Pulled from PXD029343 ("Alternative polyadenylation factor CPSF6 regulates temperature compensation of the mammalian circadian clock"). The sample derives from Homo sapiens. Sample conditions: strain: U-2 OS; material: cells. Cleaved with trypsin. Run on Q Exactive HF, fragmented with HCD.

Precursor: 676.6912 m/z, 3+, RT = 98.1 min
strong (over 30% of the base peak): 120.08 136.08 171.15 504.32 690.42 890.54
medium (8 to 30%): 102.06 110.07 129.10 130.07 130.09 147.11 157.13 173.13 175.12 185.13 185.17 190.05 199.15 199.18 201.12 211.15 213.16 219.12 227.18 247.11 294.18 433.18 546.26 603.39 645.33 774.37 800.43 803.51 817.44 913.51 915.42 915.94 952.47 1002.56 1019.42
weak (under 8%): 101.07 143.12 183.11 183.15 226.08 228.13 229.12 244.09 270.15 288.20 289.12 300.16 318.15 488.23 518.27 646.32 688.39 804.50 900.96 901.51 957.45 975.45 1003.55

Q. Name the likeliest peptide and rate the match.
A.
1) M[Oxidation]VADLVENSYSISVPIFK, firm

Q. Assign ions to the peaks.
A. 102.06 = imm. E; 120.08 = imm. F; 129.10 = y1-H2O; 130.09 = y1-NH3; 136.08 = imm. Y; 147.11 = y1; 173.13 = internal SI-CO; 183.11 = b2-CH4SO; 183.15 = internal PI-CO; 185.17 = internal LV-CO; 201.12 = internal SI; 211.15 = internal PI; 213.16 = internal LV; 219.12 = a2; 226.08 = internal EN-H2O; 229.12 = internal DL; 244.09 = internal EN; 247.11 = b2; 294.18 = y2; 300.16 = internal ADL; 318.15 = b3; 433.18 = b4; 504.32 = y4; 546.26 = b5; 603.39 = y5; 645.33 = b6; 690.42 = y6; 774.37 = b7; 803.51 = y7; 890.54 = y8; 975.45 = b9

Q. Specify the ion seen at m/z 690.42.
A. The ion observed at m/z 690.42 is y6. It represents the last 6 residues (SVPIFK), charge 1+.

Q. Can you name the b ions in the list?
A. b2, b3, b4, b5, b6, b7 and b9.

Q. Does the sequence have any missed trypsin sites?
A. None.